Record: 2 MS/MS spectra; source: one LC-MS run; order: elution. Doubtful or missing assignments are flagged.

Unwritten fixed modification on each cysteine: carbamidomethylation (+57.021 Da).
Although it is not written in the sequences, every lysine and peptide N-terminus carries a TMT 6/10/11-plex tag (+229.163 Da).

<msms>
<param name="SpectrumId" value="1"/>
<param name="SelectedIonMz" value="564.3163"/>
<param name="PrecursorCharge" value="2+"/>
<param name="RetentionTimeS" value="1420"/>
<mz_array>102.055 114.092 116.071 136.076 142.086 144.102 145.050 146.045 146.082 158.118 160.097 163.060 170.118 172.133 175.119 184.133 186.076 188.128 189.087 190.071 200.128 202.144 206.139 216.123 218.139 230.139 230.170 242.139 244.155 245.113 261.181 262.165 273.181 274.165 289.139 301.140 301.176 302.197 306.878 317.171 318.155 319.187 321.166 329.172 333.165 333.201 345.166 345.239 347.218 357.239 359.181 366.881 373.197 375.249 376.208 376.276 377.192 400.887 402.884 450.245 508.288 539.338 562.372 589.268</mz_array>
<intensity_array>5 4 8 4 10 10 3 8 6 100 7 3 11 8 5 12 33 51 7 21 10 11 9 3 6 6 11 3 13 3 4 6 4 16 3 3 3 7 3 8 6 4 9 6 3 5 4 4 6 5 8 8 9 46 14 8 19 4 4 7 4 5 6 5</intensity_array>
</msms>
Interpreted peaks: nothing assigned
Peptide: no confident match

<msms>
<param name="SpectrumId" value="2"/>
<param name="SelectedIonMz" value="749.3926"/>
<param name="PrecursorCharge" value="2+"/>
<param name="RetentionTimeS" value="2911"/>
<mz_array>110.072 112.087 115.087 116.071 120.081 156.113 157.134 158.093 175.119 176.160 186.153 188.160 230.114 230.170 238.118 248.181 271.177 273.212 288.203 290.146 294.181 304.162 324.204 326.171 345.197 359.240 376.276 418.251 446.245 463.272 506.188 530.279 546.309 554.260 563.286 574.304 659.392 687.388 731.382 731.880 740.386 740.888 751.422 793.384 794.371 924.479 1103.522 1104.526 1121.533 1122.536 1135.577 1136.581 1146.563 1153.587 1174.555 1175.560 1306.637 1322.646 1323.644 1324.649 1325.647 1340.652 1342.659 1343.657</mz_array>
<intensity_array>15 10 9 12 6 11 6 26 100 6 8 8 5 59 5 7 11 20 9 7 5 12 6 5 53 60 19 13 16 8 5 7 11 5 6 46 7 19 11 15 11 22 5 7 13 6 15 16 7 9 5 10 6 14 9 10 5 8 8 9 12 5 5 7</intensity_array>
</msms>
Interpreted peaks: nothing assigned
Peptide: unidentified

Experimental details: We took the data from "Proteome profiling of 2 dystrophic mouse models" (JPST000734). Sample: Mus musculus. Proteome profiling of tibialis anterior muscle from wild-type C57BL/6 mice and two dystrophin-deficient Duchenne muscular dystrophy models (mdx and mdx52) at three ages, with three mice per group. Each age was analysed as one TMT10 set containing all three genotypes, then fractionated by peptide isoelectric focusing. The sample: strain: C57BL/6 background; material: tibialis anterior muscle; health: mixed: healthy and Duchenne muscular dystrophy models; time: 80 weeks of age; multiplexed genotypes: wild type, mdx, mdx52 (3 mice each); fraction: IEF fraction 18. Digestion: trypsin. The measurements used Q Exactive as the mass spectrometer and HCD for fragmentation.